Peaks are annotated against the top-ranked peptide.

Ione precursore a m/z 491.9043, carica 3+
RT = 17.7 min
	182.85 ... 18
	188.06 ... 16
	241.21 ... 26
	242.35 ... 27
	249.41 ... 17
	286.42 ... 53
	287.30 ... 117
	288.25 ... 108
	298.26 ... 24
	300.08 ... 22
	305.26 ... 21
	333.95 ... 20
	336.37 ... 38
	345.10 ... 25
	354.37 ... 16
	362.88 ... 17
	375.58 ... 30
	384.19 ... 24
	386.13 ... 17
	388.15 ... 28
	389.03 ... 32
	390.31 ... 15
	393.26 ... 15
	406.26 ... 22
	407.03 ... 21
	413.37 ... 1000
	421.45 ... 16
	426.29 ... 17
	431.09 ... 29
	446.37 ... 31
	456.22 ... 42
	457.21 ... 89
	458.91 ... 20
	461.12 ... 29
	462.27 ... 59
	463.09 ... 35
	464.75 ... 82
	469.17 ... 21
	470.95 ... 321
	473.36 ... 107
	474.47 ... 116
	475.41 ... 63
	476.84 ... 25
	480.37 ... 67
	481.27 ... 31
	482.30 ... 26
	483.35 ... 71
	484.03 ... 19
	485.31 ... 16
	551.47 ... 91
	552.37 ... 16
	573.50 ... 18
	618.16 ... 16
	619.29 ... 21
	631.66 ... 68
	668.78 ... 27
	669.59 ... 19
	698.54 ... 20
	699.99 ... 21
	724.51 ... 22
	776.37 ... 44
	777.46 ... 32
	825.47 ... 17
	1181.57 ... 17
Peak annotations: y7 (776.37); y7++ (389.03); b5 (480.37); b6 (551.47); b6 13C (552.37)
Plausible peptides: {"HGGIDAM[+15.9949]SADDLKK": "90%"}
PTMs: oxidation on M7 | Chemical formula: C60H100N18O23S | Intensity explained: 7% | Bond coverage: 3 of 13 | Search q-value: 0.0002

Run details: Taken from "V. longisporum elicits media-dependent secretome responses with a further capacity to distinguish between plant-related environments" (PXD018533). Species of origin: Verticillium longisporum. Recorded for this sample: strain: Vl43; material: culture supernatant (exoproteome); medium: simulated xylem medium; time: 4 days in test medium after 4 days pre-culture. The proteins had been digested by trypsin. These are CID spectra acquired on LTQ Orbitrap Velos. Expect fragment mass errors of up to 0.5 m/z.